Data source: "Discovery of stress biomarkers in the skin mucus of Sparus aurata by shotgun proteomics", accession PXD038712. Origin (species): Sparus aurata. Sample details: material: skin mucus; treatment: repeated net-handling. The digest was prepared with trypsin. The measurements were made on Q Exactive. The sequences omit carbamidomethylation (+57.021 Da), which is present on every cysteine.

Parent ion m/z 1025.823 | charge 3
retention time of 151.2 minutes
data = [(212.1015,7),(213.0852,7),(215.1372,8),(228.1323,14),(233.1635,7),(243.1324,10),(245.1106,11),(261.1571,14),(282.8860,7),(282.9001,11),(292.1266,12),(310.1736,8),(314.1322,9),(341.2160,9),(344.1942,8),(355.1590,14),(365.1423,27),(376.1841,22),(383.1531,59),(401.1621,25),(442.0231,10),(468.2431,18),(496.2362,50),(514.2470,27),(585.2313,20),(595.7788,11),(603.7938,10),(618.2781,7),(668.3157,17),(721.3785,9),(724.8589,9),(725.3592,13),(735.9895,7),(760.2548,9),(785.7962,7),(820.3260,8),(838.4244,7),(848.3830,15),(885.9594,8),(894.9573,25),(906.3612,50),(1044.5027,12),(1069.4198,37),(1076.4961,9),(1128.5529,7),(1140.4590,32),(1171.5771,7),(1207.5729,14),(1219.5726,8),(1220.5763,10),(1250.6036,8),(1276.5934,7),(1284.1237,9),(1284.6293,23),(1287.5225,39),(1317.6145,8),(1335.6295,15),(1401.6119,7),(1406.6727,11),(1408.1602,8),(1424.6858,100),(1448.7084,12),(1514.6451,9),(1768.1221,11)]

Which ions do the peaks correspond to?
906.36 (y(7)), 1287.52 (y(10)), 1069.42 (y(8)), 1140.46 (y(9)), 514.25 (b(10)-NH3(2+)), 894.96 (b(16)(2+)), 585.23 (y(4)), 668.32 (b(12)(2+)), 1335.63 (b(12)), 848.38 (b(8)), 1207.57 (b(11)), 725.36 (b(13)(2+) M+1), 1448.71 (b(13)), 292.13 (int(AYG)), 1044.50 (b(10)), 595.78 (b(11)-NH3(2+)), 243.13 (b(2)), 1514.65 (y(12)), 341.22 (int(LLN)), 724.86 (b(13)(2+)), 885.96 (b(16)-H2O(2+)), 215.14 (a(2)), 1317.61 (b(12)-H2O), 310.17 (y(2)), 1408.16 (y(24)-H2O(2+)), 838.42 (b(15)(2+))

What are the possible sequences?
ELENGPHAPVYQLLNLFAYGTYCDYK (0.99)

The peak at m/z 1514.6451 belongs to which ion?
mz=1514.6451; ion=y(12); description=the last 12 residues (NLFAYGTYCDYK), charge 1+